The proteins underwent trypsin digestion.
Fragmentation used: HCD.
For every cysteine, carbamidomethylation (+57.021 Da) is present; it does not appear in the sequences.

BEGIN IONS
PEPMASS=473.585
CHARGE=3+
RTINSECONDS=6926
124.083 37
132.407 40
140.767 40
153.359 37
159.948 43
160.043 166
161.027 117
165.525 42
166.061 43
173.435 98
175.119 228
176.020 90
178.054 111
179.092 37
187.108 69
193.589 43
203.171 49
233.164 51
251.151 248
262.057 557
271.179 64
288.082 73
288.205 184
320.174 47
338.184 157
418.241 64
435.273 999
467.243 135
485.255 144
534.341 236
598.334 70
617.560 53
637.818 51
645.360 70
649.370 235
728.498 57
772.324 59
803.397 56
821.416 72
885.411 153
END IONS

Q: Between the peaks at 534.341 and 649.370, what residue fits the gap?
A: The gap equals 115.029 and corresponds to aspartate (D), which has a residue mass of 115.027.

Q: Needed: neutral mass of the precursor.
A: (m/z − 1.00728) × 3 = 1417.733 Da.

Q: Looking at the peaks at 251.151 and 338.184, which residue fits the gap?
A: Measured gap 87.033 versus residue mass 87.032: a match to serine (S).

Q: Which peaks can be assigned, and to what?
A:
- y1 +R, 175.119
- y2 +L, 288.205
- y3 +F, 435.273
- y4 +V, 534.341
- y5 +D, 649.370
- y7 +GD, 821.416
- b2 +LH, 251.151
- b3 +S, 338.184
- b4 +F, 485.255
- b5 +L, 598.334
- b8 +GDD, 885.411
- y2-NH3, 271.179
- y3-NH3, 418.241
- y7-H2O, 803.397
- b3-H2O, 320.174
- b4-H2O, 467.243
- int. GDD, 288.082

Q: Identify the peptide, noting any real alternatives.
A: LHSFLGDDVFLR, 99%

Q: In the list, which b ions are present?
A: b2, b3, b4, b5 and b8.